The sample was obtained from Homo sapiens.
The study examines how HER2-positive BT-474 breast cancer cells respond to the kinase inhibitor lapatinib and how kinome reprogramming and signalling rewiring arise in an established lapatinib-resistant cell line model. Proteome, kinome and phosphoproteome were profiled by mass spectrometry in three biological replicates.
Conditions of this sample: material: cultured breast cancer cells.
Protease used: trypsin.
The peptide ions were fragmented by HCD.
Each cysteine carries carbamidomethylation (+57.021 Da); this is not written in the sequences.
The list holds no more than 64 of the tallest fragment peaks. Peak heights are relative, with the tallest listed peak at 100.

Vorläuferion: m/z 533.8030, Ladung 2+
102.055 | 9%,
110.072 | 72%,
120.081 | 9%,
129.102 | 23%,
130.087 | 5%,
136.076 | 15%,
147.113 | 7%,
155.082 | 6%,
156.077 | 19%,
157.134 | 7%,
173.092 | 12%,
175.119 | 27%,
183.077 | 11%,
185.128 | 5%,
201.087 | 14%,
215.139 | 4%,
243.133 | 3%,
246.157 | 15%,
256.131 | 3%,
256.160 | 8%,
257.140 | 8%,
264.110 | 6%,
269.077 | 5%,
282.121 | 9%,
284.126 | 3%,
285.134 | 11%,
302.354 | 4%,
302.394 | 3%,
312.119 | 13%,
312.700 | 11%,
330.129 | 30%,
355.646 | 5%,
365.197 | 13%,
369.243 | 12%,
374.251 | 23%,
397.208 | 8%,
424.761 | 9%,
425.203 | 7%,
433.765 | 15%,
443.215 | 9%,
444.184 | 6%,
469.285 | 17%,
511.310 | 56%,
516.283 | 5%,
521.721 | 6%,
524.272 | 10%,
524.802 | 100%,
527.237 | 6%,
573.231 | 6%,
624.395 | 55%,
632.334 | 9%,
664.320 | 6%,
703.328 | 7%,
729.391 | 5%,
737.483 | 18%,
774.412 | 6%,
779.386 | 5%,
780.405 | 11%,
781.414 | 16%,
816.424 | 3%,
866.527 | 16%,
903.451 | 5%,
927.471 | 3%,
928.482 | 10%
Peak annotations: 102.055 [a1+]; 110.072 [imm. H]; 173.092 [a2+]; 175.119 [y1+]; 183.077 [b2-H2O+]; 201.087 [b2+]; 215.139 [internal-EI-CO]; 243.133 [internal-EI]; 246.157 [y2+]; 256.160 [y4++]; 312.119 [b3-H2O+]; 312.700 [y5++]; 330.129 [b3+]; 369.243 [y6++]; 374.251 [y3+]; 424.761 [y7-H2O++]; 425.203 [b4-H2O+]; 433.765 [y7++]; 443.215 [b4+]; 469.285 [y8++]; 511.310 [y4+]; 524.802 [parent-H2O++]; 624.395 [y5+]; 737.483 [y6+]; 866.527 [y7+]
Best match: EAEILHKAR
Est. probability: 0.99
Mods: none | Calculated monoisotopic mass: 1065.5931 Da | From protein: Receptor-interacting serine/threonine-protein kinase 2 (RIPK2, O43353) | Order not shown by the fragments: none